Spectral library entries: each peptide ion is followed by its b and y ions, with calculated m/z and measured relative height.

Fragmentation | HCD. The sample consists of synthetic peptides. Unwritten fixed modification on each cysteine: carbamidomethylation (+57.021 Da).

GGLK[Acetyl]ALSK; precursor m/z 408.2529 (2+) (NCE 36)
115.050 15 b_2
147.113 49 y_1
228.134 11 b_3
234.145 100 y_2
294.689 6 y_5²⁺
347.229 46 y_3
351.231 8 y_6²⁺
379.742 1 y_7²⁺
398.240 4 b_4
418.266 75 y_4
469.277 2 b_5
588.372 94 y_5
701.456 10 y_6
758.477 1 y_7

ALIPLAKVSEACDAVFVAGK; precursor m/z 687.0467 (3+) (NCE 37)
147.113 14 y_1
185.128 100 b_2
204.134 34 y_2
275.171 53 y_3
298.213 8 b_3
346.211 2 y_7²⁺
374.240 25 y_4
395.265 3 b_4
508.349 1 b_5
521.308 42 y_5
620.377 17 y_6
691.414 15 y_7
740.877 7 y_14²⁺
776.395 7 y_15²⁺
806.441 13 y_8
832.937 2 y_16²⁺
881.464 8 y_17²⁺
966.471 11 y_9
1037.508 12 y_10
1166.551 5 y_11
1253.583 22 y_12
1352.651 14 y_13
1480.746 2 y_14
1551.784 2 y_15

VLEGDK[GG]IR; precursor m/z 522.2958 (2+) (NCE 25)
175.119 4 y_1
213.160 44 b_2
288.203 3 y_2
342.202 7 b_3
378.698 2 b_6²⁺
416.220 15 y_6²⁺
472.762 26 y_7²⁺
514.251 1 b_5
530.341 5 y_3
645.368 4 y_4
702.389 40 y_5
756.389 2 b_6
831.432 100 y_6
869.473 2 b_7
944.516 10 y_7

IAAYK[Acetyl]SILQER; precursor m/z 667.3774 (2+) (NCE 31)
175.119 8 y_1
185.128 40 b_2
256.166 27 b_3
304.162 8 y_2
419.229 3 b_4
432.220 18 y_3
458.267 11 y_7²⁺
539.798 15 y_8²⁺
545.304 29 y_4
575.317 4 y_9²⁺
589.334 3 b_5
610.835 2 y_10²⁺
658.388 20 y_5
676.366 1 b_6
745.420 100 y_6
789.451 1 b_7
915.526 50 y_7
1078.589 29 y_8
1149.626 30 y_9
1220.663 10 y_10

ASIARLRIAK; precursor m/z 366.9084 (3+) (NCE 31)
147.113 8 y_1
159.076 4 b_2
218.150 2 y_2
384.746 3 b_7²⁺
414.282 11 y_7²⁺
441.288 4 b_8²⁺
470.824 35 y_8²⁺
476.806 3 b_9²⁺
514.340 100 y_9²⁺
600.419 2 y_5

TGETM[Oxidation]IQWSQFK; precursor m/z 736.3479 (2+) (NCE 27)
147.113 19 y_1
159.076 26 b_2
288.119 34 b_3
294.181 37 y_2
389.167 17 b_4
422.240 17 y_3
509.272 70 y_4
536.202 24 b_5
542.268 4 y_8²⁺
592.792 25 y_9²⁺
649.286 21 b_6
657.313 3 y_10²⁺
685.824 5 y_11²⁺
695.351 100 y_5
777.345 14 b_7
823.410 82 y_6
936.494 65 y_7
963.424 9 b_8
1050.456 2 b_9
1083.529 37 y_8
1178.515 3 b_10
1184.577 30 y_9
1313.620 4 y_10
1325.583 2 b_11
1370.641 2 y_11

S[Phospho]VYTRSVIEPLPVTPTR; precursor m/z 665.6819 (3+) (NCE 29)
175.119 2 y_1
267.074 1 b_2
335.698 49 y_6²⁺
373.219 4 y_3
392.240 1 y_7²⁺
430.137 1 b_3
440.766 4 y_8²⁺
474.267 13 y_4
573.336 5 y_5
606.787 5 b_10²⁺
663.329 1 b_11²⁺
670.388 100 y_6
774.318 1 b_6
783.472 5 y_7
864.986 5 y_15²⁺
873.387 9 b_7
880.525 25 y_8
986.471 11 b_8
1009.568 3 y_9
1115.513 27 b_9
1325.650 10 b_11

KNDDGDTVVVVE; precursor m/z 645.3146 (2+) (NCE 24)
148.060 30 y_1
247.129 88 y_2
346.197 15 y_3
423.185 14 b_8²⁺
445.266 6 y_4
472.720 72 b_9²⁺
522.254 74 b_10²⁺
571.788 19 b_11²⁺
746.295 3 b_7
845.364 35 b_8
944.432 82 b_9
1043.500 100 b_10
1142.569 14 b_11

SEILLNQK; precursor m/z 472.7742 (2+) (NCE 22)
147.113 2 y_1
217.082 97 b_2
275.171 3 y_2
308.195 1 y_5²⁺
330.166 43 b_3
364.737 26 y_6²⁺
389.214 25 y_3
429.258 1 y_7²⁺
443.250 15 b_4
502.298 56 y_4
556.334 4 b_5
615.382 87 y_5
728.466 100 y_6
857.509 1 y_7